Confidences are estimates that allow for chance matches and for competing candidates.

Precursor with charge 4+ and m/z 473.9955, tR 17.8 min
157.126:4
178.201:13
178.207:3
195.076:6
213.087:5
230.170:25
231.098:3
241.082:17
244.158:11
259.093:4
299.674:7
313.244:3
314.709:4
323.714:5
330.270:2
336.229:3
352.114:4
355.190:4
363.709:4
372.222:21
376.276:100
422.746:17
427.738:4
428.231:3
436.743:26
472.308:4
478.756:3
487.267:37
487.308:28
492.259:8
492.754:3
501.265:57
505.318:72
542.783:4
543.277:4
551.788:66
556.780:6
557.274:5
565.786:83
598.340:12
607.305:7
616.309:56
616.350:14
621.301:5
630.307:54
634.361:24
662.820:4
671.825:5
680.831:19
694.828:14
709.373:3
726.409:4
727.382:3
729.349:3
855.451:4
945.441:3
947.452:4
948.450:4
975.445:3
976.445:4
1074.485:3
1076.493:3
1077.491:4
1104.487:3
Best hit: NK(+229.16)RDEEEEEEK(+229.16) (99%)
Mods: a TMT 6/10/11-plex tag on K2 and a TMT 6/10/11-plex tag on K11; Elemental formula: C72[13C]8H131N19[15N]2O31; Calculated mass: 1891.9529 Da; Precursor error: -0.0 ppm; Share of listed intensity explained: 65%; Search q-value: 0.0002; Protein: Calnexin (Canx, P35564); Residues: 536-546; Stretches of unproven order: N1-K2
Assigned peaks: 376.276 -> y1, 565.786 -> b7^2, 505.318 -> y2, 501.265 -> b6^2, 630.307 -> b8^2, 487.308 -> y2-18, 436.743 -> b5^2, 230.170 -> tag ion, 634.361 -> y3, 372.222 -> b4^2, 241.082 -> int. EE-18, 616.350 -> y3-18, 694.828 -> b9^2, 244.158 -> y2-18^2, 492.259 -> b6-18^2, 556.780 -> b7-18^2, 557.274 -> b7-17^2, 621.301 -> b8-18^2, 472.308 -> b2, 314.709 -> b3^2, 259.093 -> int. EE, 427.738 -> b5-18^2, 363.709 -> b4-17^2, 855.451 -> b5-17, 726.409 -> b4-17, 492.754 -> b6-17^2, 231.098 -> int. EE-28, 428.231 -> b5-17^2

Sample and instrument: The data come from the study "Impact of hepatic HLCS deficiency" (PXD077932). Origin (species): Mus musculus. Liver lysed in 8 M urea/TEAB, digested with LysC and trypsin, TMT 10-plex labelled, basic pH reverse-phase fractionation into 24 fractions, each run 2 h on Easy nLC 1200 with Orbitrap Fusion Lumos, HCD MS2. For digestion, trypsin was used. The mass spectrometer used was Orbitrap Fusion Lumos, with HCD as the fragmentation method.